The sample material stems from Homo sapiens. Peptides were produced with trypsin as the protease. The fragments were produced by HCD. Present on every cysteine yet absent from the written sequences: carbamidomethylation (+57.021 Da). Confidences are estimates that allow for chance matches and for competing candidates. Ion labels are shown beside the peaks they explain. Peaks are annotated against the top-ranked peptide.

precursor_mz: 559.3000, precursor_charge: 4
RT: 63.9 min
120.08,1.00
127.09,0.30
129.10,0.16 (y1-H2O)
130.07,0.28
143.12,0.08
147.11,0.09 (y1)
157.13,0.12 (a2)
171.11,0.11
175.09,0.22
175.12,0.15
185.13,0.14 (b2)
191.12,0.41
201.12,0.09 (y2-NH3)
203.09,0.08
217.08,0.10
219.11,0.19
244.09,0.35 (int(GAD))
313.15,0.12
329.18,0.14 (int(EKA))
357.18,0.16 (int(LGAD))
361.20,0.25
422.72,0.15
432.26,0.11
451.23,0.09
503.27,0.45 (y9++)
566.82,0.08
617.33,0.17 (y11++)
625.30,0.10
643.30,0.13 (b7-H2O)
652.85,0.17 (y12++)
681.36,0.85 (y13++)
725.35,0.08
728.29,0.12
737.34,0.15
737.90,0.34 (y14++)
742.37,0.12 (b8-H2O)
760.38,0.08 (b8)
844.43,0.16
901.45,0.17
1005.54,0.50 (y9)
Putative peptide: LASTNSSVLGADLPSSMKEKAK
Match probability: 90%
Modified residues: none
Calculated mass: 2233.1624 Da
Bonds covered: 7 of 21
Protein match: Treacle protein (TCOF1, Q13428)
Location: 105-126
Protein's organism: Homo sapiens
Precursor neutral mass: 2233.171 Da